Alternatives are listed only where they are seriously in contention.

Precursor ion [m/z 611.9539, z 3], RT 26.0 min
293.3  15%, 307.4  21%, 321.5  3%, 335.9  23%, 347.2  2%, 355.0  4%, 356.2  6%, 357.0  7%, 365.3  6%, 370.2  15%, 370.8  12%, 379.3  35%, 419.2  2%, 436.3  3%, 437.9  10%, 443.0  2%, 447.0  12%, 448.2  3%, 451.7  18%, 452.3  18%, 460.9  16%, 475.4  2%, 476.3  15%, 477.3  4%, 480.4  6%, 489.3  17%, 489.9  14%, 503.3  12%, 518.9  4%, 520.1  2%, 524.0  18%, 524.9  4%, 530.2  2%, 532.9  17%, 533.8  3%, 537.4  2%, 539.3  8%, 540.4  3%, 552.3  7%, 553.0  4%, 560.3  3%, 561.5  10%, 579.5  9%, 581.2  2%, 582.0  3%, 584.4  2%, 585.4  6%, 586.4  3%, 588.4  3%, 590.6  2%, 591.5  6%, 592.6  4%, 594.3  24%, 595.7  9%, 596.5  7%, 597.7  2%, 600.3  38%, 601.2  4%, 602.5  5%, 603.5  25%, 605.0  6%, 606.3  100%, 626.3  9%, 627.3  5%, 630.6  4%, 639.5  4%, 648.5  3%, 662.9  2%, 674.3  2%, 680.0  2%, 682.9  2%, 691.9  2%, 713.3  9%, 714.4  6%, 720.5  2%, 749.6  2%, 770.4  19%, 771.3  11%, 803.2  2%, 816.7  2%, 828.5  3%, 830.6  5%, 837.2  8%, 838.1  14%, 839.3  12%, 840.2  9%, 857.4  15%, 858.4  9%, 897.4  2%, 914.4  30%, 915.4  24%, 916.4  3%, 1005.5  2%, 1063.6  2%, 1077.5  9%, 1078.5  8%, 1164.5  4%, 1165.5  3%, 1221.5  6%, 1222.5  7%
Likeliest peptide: [TMTpro]-GGGHGSYGSGSSSGGYR
Estimated probability: 0.99
Cleavages seen: 11 of 16
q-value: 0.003
Observed mass: 1832.840 Da
Termini: one end was not made by the enzyme
Order not fixed by the main ion series: G1-G3, G14-R17
Assigned peaks:
p-H2O+++ 606.3
b6++ 379.3
y10+ 914.4
b5++ 335.9
b4++ 307.4
y8+ 770.4
y4+ 452.3
b9-H2O++ 524.0
b8++ 489.3
b9++ 532.9
b7++ 460.9
b3+ 476.3
y9+ 857.4
y8+ iso1 771.3
b10++ 561.5
y7+ 713.3
y9+ iso1 858.4
y11+ 1077.5
y6+ 626.3
y5+ 539.3
y13+ 1221.5
y6+ iso1 627.3
b3+ iso1 477.3
y12+ 1164.5
y5+ iso1 540.4
y12+ iso1 1165.5
b13++ 691.9
y14++ 680.0

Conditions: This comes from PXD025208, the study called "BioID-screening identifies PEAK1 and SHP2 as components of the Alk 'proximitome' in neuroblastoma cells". Sample: Homo sapiens. Sample details: strain: neuroblastoma cell line expressing inducible ALK-BirA*; material: cells; extract: streptavidin pull-down of biotinylated proteins. Enzyme used for proteolysis: trypsin. Run on Orbitrap Fusion Lumos, fragmented with CID. Fragment m/z values are accurate only to about 0.5.